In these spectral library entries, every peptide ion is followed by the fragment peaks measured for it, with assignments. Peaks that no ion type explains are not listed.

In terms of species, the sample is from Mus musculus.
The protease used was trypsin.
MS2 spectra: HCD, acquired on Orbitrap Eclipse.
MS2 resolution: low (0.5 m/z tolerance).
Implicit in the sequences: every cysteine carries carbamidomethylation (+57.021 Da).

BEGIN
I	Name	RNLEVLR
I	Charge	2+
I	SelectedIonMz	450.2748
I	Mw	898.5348
Peak m/z	Height	label
175.3	0.140	y1
271.2	0.118	b2
384.2	0.101	b3
387.1	0.122	y3
441.6	1.000	precursor-H2O(2+)
485.3	0.072	a4
513.2	0.206	b4
594.2	0.078	b5-H2O
612.4	0.423	b5
629.4	0.085	y5
725.4	0.274	b6
743.4	0.283	y6
END
Estimated confidence: probable, 95%

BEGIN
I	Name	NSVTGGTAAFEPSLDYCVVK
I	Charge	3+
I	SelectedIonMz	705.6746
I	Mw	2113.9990
Peak m/z	Height	label
228.2	0.184	y2-H2O
246.2	0.153	y2
459.1	0.169	b5
540.9	1.000	y9(2+)
668.3	0.178	y5
688.3	0.262	b8
699.7	0.156	precursor-H2O(3+)
783.4	0.256	y6
896.5	0.249	y7
926.5	0.839	b18-H2O(2+)
983.5	0.477	y8
END
Estimated confidence: confident, 99%

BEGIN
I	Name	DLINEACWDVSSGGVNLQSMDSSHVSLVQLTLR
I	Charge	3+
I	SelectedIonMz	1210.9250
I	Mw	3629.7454
Peak m/z	Height	label
201.2	0.670	a2
229.1	0.734	b2
288.2	0.155	y2
342.2	0.258	b3
389.3	0.474	y3
439.2	0.149	b4-NH3
456.3	0.361	b4
502.3	0.299	y4
585.2	0.361	b5
630.3	0.666	y5
631.2	0.192	y5 13C
639.3	0.171	b6-NH3
656.2	0.347	b6
657.4	0.190	b6 13C
729.5	0.518	y6
730.3	0.233	y6 13C
816.5	0.170	b7
842.6	0.221	y7
843.6	0.150	y7 13C
929.6	1.000	y8
930.6	0.725	y8 13C
957.8	0.297	y17(2+)
1015.0	0.615	y18(2+)
1028.7	0.465	y9
1029.7	0.369	y9 13C
END
Estimated confidence: confident, 99%